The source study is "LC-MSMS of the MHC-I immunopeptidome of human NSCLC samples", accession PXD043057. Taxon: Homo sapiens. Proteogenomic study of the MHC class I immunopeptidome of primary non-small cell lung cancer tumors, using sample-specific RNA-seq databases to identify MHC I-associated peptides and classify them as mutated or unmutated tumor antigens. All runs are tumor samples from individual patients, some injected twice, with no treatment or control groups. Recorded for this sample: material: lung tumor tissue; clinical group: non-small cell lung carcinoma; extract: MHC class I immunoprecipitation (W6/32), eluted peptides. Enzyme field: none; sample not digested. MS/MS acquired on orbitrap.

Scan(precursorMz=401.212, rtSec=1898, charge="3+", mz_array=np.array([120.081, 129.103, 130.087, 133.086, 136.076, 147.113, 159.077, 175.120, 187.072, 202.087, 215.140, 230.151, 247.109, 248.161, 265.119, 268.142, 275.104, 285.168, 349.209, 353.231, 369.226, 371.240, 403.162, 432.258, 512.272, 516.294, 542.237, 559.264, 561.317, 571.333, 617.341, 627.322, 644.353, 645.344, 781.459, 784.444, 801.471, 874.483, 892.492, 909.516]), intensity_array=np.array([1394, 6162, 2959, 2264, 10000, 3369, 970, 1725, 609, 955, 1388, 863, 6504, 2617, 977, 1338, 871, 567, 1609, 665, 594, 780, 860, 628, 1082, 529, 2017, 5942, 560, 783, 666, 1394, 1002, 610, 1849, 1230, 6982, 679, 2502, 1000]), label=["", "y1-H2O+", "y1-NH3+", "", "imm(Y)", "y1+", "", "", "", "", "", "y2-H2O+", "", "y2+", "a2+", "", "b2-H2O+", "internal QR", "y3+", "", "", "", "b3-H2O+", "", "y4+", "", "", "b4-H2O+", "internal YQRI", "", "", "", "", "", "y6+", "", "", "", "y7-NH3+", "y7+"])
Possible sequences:
#1 EYQRIYTTK (confidence 99%)
Mods: none | Explained intensity: 55% | Backbone bonds with an ion: 6 of 8 | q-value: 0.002 | From protein: Neuroblast differentiation-associated protein AHNAK (AHNAK, Q09666) | Measured neutral mass: 1200.614 Da